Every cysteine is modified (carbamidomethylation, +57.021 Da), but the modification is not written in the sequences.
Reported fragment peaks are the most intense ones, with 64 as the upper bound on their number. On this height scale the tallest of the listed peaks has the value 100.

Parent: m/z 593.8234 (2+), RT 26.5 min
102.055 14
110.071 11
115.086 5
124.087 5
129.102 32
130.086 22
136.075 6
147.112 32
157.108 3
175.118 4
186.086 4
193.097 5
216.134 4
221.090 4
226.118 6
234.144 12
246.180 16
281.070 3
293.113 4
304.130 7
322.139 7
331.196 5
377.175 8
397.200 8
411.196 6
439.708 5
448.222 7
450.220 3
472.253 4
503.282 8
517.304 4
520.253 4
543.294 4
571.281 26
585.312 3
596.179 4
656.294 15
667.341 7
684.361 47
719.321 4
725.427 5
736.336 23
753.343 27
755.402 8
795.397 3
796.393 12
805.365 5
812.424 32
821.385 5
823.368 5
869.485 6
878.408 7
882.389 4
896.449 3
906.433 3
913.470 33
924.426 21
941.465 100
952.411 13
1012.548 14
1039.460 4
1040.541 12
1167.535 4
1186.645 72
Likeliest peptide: RVLAEDAGEVK (near certain)
PTMs: none; Theoretical neutral mass: 1185.6354 Da; Precursor error: -2.6 ppm; Backbone bonds with an ion: 5 of 10; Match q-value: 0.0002; Measured neutral mass: 1185.632 Da; Stretches of unproven order: R1-D6
Labelled peaks: E immonium = 102.055; y1-H2O = 129.102; y1-NH3 = 130.086; y1 = 147.112; y2 = 246.180; y5 = 503.282; precursor-NH3++ = 585.312; b6-NH3 = 667.341; b6 = 684.361; b7 = 755.402; b8-NH3 = 795.397; b8 = 812.424; a9 = 913.470; b9 = 941.465; b10 = 1040.541; precursor = 1186.645
Further peaks fit a co-eluting peptide: RFPGYDSESK, charge 2, m/z 593.28; its peaks: y2 = 234.144; y4 = 450.220; b6 = 736.336; b7 = 823.368; b8 = 952.411

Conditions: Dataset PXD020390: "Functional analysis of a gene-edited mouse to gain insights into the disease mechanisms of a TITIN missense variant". The sample was obtained from Mus musculus. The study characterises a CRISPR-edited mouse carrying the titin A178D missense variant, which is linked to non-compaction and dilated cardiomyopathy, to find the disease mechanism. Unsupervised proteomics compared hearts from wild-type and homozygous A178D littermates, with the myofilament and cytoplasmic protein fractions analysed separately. Sample details: material: heart. Protein cleavage by trypsin. The data come from Q Exactive.